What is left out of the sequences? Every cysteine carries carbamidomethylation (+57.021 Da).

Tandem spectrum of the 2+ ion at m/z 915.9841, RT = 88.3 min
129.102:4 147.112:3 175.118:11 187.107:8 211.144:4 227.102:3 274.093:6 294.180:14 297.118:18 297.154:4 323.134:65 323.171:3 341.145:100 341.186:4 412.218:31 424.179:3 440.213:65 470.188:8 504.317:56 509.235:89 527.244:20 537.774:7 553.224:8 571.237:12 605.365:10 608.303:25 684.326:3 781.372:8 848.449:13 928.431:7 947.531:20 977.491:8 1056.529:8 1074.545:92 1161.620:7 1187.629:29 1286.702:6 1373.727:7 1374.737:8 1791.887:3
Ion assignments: [(129.102, "y1-H2O"), (147.112, "y1"), (187.107, "int(VS)"), (211.144, "int(LP)"), (227.102, "int(PE)"), (294.180, "y2"), (341.145, "b3-NH3"), (440.213, "b4-NH3"), (470.188, "int(PEGGE)"), (504.317, "y4"), (527.244, "b5-NH3"), (537.774, "y10++"), (571.237, "int(PEGGET)"), (605.365, "y5"), (848.449, "y8"), (977.491, "y9"), (1056.529, "y10-H2O"), (1074.545, "y10"), (1187.629, "y11"), (1286.702, "y12"), (1373.727, "y13"), (1374.737, "y13 iso1")]
Rank 1: QTQVSVLPEGGETPLFK at M+1
Posterior probability: 80%
Alternatives: Q(+0.98)TQVSVLPEGGETPLFK (10%)
From protein: Gelsolin (GSN, P06396)
Residues: 374-390
Organism: Homo sapiens

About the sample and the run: The sample was obtained from Homo sapiens. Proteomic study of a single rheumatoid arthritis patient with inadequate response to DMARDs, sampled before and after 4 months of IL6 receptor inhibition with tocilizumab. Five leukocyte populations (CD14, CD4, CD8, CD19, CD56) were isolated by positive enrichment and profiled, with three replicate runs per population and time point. Sample details: clinical group: rheumatoid arthritis; material: CD56+ NK cells; treatment: tocilizumab; time: 4 months; method: LC-MS/MS Q Exactive. The protease here was trypsin. The technique used to fragment the peptides was HCD.